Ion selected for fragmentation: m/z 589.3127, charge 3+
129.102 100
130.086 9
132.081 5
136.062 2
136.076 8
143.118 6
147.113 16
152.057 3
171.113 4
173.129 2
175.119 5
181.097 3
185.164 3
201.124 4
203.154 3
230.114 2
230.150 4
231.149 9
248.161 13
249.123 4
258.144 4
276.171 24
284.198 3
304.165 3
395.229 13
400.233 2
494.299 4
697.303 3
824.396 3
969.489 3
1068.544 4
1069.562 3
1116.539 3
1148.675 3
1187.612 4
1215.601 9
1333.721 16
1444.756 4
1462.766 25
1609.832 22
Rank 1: (cam)-VFEGNRPTNSIVFTK, probability 0.80
Ions assigned:
129.102 100 a_1
130.086 9 y_1-NH3
132.081 5 none
136.062 2 none
136.076 8 none
143.118 6 none
147.113 16 y_1
152.057 3 none
171.113 4 none
173.129 2 int. SI-CO
175.119 5 none
181.097 3 none
185.164 3 none
201.124 4 int. SI
203.154 3 none
230.114 2 none
230.150 4 y_2-H2O
231.149 9 none
248.161 13 y_2
249.123 4 int. FT
258.144 4 none
276.171 24 a_2
284.198 3 none
304.165 3 b_2
395.229 13 y_3
400.233 2 none
494.299 4 y_4
697.303 3 none
824.396 3 none
969.489 3 none
1068.544 4 none
1069.562 3 none
1116.539 3 none
1148.675 3 none
1187.612 4 none
1215.601 9 none
1333.721 16 y_12
1444.756 4 y_13-H2O
1462.766 25 y_13
1609.832 22 y_14

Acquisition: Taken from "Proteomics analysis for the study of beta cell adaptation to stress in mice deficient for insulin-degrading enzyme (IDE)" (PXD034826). The sample derives from Mus musculus. Sample details: strain: NOD; material: pancreatic islets. enzyme=trypsin. The spectra were recorded on timsTOF. Peaks come from MaxQuant's processed lists, in which most multiply charged fragments are given as 1+.